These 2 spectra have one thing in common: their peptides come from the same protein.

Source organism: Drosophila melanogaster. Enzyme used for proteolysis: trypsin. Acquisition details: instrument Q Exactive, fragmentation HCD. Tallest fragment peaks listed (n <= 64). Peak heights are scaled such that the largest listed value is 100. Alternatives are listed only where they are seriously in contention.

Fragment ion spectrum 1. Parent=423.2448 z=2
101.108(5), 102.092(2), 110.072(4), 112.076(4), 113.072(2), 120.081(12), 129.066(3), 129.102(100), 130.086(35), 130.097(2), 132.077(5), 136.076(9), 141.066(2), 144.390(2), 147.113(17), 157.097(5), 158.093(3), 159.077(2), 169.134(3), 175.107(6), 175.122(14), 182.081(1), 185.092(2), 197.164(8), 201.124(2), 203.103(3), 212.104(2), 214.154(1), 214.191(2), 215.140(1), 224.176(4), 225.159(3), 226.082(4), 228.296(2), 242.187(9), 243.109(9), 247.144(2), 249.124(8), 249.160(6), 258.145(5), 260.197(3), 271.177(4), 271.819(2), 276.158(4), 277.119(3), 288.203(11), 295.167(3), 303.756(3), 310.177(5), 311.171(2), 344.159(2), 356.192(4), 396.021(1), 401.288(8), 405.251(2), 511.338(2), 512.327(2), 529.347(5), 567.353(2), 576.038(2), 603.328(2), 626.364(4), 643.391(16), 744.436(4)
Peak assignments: 643.39 y5, 175.12 y1, 288.20 y2, 401.29 y3, 175.11 a2, 529.35 y4, 626.36 y5-17, 356.19 int(NQI), 744.44 y6, 271.18 y2-17, 158.09 y1-17, 203.10 b2, 185.09 b2-18, 512.33 y4-17, 344.16 int(TNQ), 511.34 y4-18
Interpretation: TTNQIIR
How sure: 0.99

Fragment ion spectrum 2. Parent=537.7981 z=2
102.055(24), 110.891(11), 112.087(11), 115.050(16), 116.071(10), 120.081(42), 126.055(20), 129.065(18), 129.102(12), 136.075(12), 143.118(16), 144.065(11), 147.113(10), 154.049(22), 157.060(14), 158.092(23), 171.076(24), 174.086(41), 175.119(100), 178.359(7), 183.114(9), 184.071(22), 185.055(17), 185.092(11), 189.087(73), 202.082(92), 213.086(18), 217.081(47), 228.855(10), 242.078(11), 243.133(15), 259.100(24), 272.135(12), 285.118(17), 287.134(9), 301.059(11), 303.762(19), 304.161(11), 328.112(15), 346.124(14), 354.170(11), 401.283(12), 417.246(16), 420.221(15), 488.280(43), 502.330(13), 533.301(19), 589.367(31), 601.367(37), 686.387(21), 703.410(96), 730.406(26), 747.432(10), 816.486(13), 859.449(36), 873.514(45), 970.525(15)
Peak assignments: 175.12 y1, 703.41 y6, 202.08 b2, 189.09 int(ST), 873.51 y8, 174.09 a2, 589.37 y5, 259.10 b3, 171.08 int(ST-18), 158.09 y1-17, 184.07 b2-18, 686.39 y6-17, 185.06 b2-17, 816.49 y7, 502.33 y4, 401.28 y3, 242.08 b3-17, 112.09 immonium R-17
Interpretation: NSGINSTIIR
How sure: 0.99
Probably co-isolated: DPDTIISASR, charge 2, m/z 537.77; its peaks: 213.09 b2, 328.11 b3, 420.22 y4, 533.30 y5, 747.43 y7

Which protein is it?
Lethal (3) 80Fj, isoform A (l(3)80Fj, Q7PLL6).